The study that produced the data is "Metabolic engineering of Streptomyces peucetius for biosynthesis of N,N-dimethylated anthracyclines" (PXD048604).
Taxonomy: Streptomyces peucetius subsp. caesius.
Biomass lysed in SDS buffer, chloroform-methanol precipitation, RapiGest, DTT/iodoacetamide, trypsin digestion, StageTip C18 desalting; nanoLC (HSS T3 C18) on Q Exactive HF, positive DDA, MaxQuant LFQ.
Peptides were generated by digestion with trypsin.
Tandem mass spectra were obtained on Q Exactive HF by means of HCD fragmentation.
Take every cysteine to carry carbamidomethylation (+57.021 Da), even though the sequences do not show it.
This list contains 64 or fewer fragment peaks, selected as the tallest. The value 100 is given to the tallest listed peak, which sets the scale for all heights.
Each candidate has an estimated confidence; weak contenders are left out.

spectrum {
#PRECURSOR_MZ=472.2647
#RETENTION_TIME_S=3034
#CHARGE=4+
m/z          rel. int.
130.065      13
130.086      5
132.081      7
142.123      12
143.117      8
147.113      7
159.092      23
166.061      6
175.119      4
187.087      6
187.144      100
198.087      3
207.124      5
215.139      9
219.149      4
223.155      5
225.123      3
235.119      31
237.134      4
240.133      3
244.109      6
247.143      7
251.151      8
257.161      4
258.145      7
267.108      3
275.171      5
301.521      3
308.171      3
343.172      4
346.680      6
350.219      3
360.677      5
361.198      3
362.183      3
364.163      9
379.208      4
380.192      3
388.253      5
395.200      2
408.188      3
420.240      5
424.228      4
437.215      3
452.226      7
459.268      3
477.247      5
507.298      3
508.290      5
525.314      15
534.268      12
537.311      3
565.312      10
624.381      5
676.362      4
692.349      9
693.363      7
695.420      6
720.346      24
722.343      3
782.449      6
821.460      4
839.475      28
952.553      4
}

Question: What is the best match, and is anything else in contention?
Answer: TIPHELGWIGSAVHLQK [99%]

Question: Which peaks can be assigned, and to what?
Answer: [(130.086, "y1-NH3"), (147.113, "y1"), (159.092, "Imm-W"), (187.144, "a2"), (207.124, "PH-CO internal"), (215.139, "b2"), (223.155, "HL-CO internal"), (235.119, "PH internal"), (237.134, "VH internal"), (244.109, "GW internal"), (251.151, "HL internal"), (257.161, "y2-H2O"), (258.145, "y2-NH3"), (267.108, "HE internal"), (275.171, "y2"), (308.171, "AVH internal"), (350.219, "VHL internal"), (362.183, "HEL-H2O internal"), (364.163, "PHE internal"), (379.208, "HLQ internal"), (380.192, "HEL internal"), (388.253, "y3"), (395.200, "SAVH internal"), (420.240, "y8^2"), (437.215, "HELG internal"), (477.247, "IPHE internal"), (508.290, "y4-NH3"), (525.314, "y4"), (534.268, "PHELG internal"), (624.381, "y5"), (695.420, "y6"), (720.346, "PHELGW internal"), (782.449, "y7"), (821.460, "y8-H2O"), (839.475, "y8"), (952.553, "y9")]

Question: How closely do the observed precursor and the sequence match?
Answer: Since the calculated m/z is 472.2625, the error works out to +4.6 ppm.